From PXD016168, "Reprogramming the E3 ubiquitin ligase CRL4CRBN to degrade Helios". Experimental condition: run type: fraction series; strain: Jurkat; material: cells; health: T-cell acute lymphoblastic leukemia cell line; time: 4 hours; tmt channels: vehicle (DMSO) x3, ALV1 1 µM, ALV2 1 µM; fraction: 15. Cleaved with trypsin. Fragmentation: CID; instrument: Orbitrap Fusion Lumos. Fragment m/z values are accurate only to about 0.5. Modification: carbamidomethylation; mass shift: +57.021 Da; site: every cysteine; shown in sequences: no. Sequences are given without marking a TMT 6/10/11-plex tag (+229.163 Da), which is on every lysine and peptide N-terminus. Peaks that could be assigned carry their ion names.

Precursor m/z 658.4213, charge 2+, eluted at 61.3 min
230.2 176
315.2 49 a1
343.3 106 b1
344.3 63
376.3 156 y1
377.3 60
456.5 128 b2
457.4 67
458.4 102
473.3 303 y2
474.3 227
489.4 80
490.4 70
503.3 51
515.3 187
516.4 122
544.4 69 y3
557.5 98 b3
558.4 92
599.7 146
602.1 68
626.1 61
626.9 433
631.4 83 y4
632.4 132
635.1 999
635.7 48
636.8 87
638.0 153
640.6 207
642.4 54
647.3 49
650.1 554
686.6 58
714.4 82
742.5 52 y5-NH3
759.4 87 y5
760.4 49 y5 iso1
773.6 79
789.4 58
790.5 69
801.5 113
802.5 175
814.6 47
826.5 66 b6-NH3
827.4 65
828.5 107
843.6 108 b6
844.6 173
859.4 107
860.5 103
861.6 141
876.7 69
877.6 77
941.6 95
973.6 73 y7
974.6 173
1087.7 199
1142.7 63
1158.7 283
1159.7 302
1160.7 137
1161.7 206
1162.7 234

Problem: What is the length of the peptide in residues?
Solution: Residue count: 8.

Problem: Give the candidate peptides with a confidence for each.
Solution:
- LLTQSAPK: very high

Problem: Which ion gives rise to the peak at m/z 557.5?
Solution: The ion at m/z 557.5 is b3, corresponding to the first 3 residues (LLT), charge 1+.